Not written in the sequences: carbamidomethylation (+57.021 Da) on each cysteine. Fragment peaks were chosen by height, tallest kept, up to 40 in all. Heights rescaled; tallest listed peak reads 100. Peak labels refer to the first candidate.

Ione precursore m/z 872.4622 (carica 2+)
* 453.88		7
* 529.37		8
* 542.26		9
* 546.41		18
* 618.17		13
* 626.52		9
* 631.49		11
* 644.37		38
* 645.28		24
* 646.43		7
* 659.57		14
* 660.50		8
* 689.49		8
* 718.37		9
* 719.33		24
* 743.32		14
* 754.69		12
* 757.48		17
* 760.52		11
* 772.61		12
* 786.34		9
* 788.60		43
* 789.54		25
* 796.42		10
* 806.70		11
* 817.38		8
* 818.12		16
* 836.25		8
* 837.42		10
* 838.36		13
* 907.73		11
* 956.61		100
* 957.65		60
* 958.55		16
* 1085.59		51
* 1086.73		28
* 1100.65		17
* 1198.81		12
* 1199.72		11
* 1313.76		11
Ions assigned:
y_5	631.49
y_8	956.61
y_9	1085.59
y_10	1198.81
y_11	1313.76
b_5	546.41
b_6	659.57
b_7	788.60
a_7	760.52
b_6 13C	660.50
b_7 13C	789.54
y_8 13C	957.65
y_9 13C	1086.73
y_10 13C	1199.72
Proposed peptide: AVFLDLEPT[Formyl]VVDEIR 35%

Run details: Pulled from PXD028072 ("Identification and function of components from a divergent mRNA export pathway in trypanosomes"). The sample was obtained from Trypanosoma cruzi Dm28c. Conditions of this sample: strain: Dm28c; treatment: pull-down bait TceIF4AIII. enzyme=trypsin. Instrument = LTQ Orbitrap XL ETD. The fragment scans are low resolution (about ±0.5 m/z).